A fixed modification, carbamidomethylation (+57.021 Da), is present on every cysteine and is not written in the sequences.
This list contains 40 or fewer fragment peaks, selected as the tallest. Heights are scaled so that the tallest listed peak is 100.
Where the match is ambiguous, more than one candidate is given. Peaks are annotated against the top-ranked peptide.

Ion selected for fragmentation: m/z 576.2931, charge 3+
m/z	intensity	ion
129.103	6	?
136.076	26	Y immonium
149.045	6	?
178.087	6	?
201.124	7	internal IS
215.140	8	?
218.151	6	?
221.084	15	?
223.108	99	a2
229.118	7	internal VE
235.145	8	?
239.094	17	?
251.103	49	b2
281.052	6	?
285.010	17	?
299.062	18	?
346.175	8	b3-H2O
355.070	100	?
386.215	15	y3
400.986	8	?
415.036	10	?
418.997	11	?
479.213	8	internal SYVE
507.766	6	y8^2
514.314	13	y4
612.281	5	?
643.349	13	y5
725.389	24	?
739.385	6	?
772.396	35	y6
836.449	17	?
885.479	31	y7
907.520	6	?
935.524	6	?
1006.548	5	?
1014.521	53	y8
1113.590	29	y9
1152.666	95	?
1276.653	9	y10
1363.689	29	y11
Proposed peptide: SYISYVEIEEKPNR
Confidence: 0.99
Competing matches: nothing close
Formula: C77H119N19O26
Calculated mass: 1725.8574 Da
Error: +0.1 ppm
Protein match: 2-(3-amino-3-carboxypropyl)histidine synthase subunit 2 (LOC113496665, A0A7E5VTW6)
Protein's organism: Trichoplusia ni
Stretches of unproven order: S1-Y2, P12-R14

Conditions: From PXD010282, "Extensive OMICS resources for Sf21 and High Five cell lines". Species listed for the study: Spodoptera frugiperda and Trichoplusia ni. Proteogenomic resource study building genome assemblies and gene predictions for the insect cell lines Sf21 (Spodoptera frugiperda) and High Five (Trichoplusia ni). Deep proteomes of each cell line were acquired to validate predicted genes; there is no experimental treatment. Protein digestion was performed with trypsin. Where isotope peaks gave a fragment's charge, it was converted to its singly charged m/z.